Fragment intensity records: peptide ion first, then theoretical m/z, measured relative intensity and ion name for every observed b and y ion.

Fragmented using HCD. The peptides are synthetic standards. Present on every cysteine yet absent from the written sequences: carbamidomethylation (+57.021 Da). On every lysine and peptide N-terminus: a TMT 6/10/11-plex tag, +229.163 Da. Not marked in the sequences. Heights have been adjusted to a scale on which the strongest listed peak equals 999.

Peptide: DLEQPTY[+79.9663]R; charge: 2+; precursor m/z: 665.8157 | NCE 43
175.119;849 y1 / 345.197;999 b1 / 418.149;180 y2 / 458.281;360 b2 / 519.196;20 y3 / 587.324;659 b3 / 616.249;300 y4 / 715.382;430 b4 / 744.308;40 y5 / 812.435;20 b5 /
873.350;20 y6 / 913.483;40 b6 / 986.434;190 y7

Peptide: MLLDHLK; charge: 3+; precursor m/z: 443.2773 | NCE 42
313.713;60 y3^2 / 361.211;979 b1 / 376.276;999 y1 / 420.236;40 b5^2 / 474.295;789 b2 / 489.360;669 y2 / 587.379;230 b3 / 626.419;60 y3 / 702.406;759 b4 / 741.446;20 y4 /
839.465;10 b5

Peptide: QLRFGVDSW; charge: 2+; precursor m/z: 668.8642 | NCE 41
205.097;380 y1 / 292.129;160 y2 / 358.229;440 b1 / 387.745;20 b4^2 / 407.156;10 y3 / 416.256;100 b5^2 / 465.790;60 b6^2 / 471.313;280 b2 / 506.225;10 y4 / 523.303;999 b7^2 /
566.819;90 b8^2 / 627.414;20 b3 / 710.314;20 y6 / 774.482;30 b4 / 831.504;40 b5 / 866.416;30 y7 / 930.572;30 b6 / 979.500;80 y8 / 1045.599;110 b7 / 1132.631;10 b8

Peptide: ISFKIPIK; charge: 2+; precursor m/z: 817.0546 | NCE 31
343.254;340 b1 / 376.276;470 y1 / 430.286;90 b2 / 467.810;20 b4^2 / 524.352;160 b5^2 / 528.881;50 y5^2 / 577.355;80 b3 / 586.413;999 y3 / 602.415;60 y6^2 / 629.420;170 b7^2 /
645.931;360 y7^2 / 699.497;200 y4 / 934.613;350 b4 / 1047.697;779 b5 / 1056.755;110 y5 / 1203.823;90 y6 / 1257.833;220 b7 / 1290.855;370 y7

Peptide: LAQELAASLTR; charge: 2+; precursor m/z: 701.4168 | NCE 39
175.119;849 y1 / 276.167;120 y2 / 343.254;999 b1 / 389.251;80 y3 / 414.291;470 b2 / 476.283;100 y4 / 530.293;30 y10^2 / 542.350;250 b3 / 547.320;100 y5 / 618.357;140 y6 /
671.393;579 b4 / 731.441;270 y7 / 784.477;280 b5 / 855.514;260 b6 / 860.484;140 y8 / 926.551;170 b7 / 988.542;170 y9 / 1013.583;160 b8 / 1059.579;470 y10 / 1126.667;20 b9 /
1227.715;90 b10

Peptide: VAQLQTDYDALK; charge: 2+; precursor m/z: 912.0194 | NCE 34
329.239;999 b1 / 376.276;949 y1 / 400.276;629 b2 / 489.360;250 y2 / 528.334;709 b3 / 560.397;839 y3 / 641.418;290 b4 / 675.424;110 y4 / 769.477;200 b5 / 838.487;260 y5 /
870.525;60 b6 / 953.514;90 y6 / 985.552;210 b7 / 1054.562;130 y7 / 1148.615;30 b8 / 1182.620;80 y8 / 1263.642;130 b9 / 1295.704;60 y9 / 1334.679;30 b10 / 1423.763;10 y10 /
1447.763;10 b11 / 1494.800;20 y11

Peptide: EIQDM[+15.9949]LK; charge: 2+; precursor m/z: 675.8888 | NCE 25
359.213;370 b1 / 376.276;290 y1 / 472.297;320 b2 / 489.360;100 y2 / 496.786;40 y6^2 / 600.355;170 b3 / 636.395;619 y3 / 715.382;999 b4 / 751.422;110 y4 / 862.418;100 b5 /
879.481;220 y5 / 975.502;140 b6 / 992.565;220 y6

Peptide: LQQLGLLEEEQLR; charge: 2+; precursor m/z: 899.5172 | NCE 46
175.119;959 y1 / 288.203;180 y2 / 343.254;999 b1 / 416.262;290 y3 / 471.313;739 b2 / 545.304;210 y4 / 599.371;529 b3 / 674.347;150 y5 / 712.456;180 b4 / 769.477;539 b5 /
803.389;40 y6 / 882.561;230 b6 / 916.473;40 y7 / 995.645;50 b7 / 1029.557;20 y8 / 1086.579;70 y9 / 1124.688;30 b8 / 1199.663;40 y10 / 1253.730;10 b9 / 1327.722;20 y11 /
1455.780;20 y12

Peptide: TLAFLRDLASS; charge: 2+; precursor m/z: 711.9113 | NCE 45
106.050;50 y1 / 193.082;130 y2 / 331.218;559 b1 / 444.302;440 b2 / 466.300;90 b6^2 / 490.264;30 y9^2 / 515.339;999 b3 / 523.813;320 b7^2 / 580.355;60 b8^2 / 615.874;30 b9^2 /
648.331;60 y6 / 659.390;30 b10^2 / 662.407;899 b4 / 761.415;60 y7 / 775.492;210 b5 / 908.484;40 y8 / 979.521;70 y9 / 1046.620;20 b7 / 1092.605;80 y10

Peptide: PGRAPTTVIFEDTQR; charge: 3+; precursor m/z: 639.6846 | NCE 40
175.119;809 y1 / 270.676;330 b3^2 / 303.178;100 y2 / 306.195;30 b4^2 / 354.721;20 b5^2 / 384.244;50 b2 / 404.225;999 y3 / 455.769;320 b7^2 / 505.303;509 b8^2 / 519.252;270 y4 /
540.346;70 b3 / 561.845;450 b9^2 / 611.383;30 b4 / 635.379;170 b10^2 / 648.295;240 y5 / 699.901;150 b11^2 / 708.435;20 b5 / 757.414;370 b12^2 / 795.363;649 y6 / 807.938;30 b13^2 /
809.483;20 b6 / 871.967;140 b14^2 / 908.447;470 y7 / 910.531;110 b7 / 1007.516;160 y8 / 1009.599;170 b8 / 1108.563;120 y9 / 1122.683;90 b9 / 1209.611;50 y10 / 1306.664;210 y11 /
1377.701;110 y12 / 1513.821;20 b12